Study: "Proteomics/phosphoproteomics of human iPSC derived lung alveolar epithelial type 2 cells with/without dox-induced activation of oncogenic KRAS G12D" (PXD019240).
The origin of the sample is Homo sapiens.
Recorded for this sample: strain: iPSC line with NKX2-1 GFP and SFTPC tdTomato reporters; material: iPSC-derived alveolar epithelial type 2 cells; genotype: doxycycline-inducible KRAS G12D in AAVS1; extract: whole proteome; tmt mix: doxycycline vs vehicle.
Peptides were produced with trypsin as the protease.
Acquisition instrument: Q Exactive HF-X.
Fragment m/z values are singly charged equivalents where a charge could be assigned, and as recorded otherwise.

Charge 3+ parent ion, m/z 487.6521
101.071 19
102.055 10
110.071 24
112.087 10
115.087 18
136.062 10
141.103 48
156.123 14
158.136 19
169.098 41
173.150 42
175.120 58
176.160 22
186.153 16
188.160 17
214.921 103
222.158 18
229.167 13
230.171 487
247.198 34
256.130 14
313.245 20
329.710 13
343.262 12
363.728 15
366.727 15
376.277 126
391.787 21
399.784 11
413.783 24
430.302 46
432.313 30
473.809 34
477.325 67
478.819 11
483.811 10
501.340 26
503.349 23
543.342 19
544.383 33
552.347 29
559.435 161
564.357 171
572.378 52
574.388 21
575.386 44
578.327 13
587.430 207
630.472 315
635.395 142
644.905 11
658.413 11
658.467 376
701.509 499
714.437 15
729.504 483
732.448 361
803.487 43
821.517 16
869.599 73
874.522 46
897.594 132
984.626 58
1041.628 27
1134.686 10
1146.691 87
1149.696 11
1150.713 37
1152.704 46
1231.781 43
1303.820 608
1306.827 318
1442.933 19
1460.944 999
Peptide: [TMT6plex]-K[TMT6plex]AAPASTK[TMT6plex]
P(correct): 0.99
Alternative assignments: n/a
From protein: Nuclear mitotic apparatus protein 1 (NUMA1, Q14980)
Position in protein: 2033-2040
Organism: Homo sapiens
Order not fixed by the main ion series: none
Assignments:
internal-AP-CO: 141.103
internal-AP: 169.098
whole tag: 230.171
internal-PAS: 256.130
y5++: 366.727
y1: 376.277
b4++: 413.783
y2: 477.325
b6-H2O++: 483.811
b7++: 543.342
a1: 559.435
y3: 564.357
b1: 587.430
a2: 630.472
y4: 635.395
b2: 658.467
a3: 701.509
y5-H2O: 714.437
b3: 729.504
y5: 732.448
y6: 803.487
a5: 869.599
y7: 874.522
b5: 897.594
b6: 984.626
p: 1460.944